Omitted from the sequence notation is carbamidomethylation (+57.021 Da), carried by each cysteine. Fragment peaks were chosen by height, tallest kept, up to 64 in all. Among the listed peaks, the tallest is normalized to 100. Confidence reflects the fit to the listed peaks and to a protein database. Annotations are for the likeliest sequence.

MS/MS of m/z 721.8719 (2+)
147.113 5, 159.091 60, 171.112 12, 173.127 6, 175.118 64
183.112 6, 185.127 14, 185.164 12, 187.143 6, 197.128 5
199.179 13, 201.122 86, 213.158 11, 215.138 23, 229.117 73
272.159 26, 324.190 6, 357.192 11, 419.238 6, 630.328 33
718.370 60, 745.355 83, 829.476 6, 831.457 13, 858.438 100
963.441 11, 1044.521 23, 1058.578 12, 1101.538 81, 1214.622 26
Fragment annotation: 175.118 is y1, 630.328 is y5, 745.355 is y6, 858.438 is y7, 1044.521 is y8, 1101.538 is y9, 1214.622 is y10, 229.117 is b2, 324.190 is b3-H2O, 201.122 is a2, 171.112 is int. LG, 185.164 is int. VL-CO, 213.158 is int. VL, 357.192 is int. LGW, 159.091 is Imm-W
Peptide call: EVLGWLDQQAQR
P(correct): 99%
Close rivals: none
Modifications: none | Calculated mass: 1441.7314 Da | Mass error: -1.5 ppm | Share of listed intensity explained: 76% | Cleavages seen: 7 of 11 | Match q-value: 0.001

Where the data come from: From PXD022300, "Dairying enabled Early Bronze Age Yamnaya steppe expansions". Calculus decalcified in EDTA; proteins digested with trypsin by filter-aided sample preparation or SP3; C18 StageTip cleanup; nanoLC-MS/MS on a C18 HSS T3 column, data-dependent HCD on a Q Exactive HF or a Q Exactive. Recorded for this sample: organism: Homo sapiens; material: dental calculus (ancient). The protease used was trypsin. Acquired on Q Exactive HF.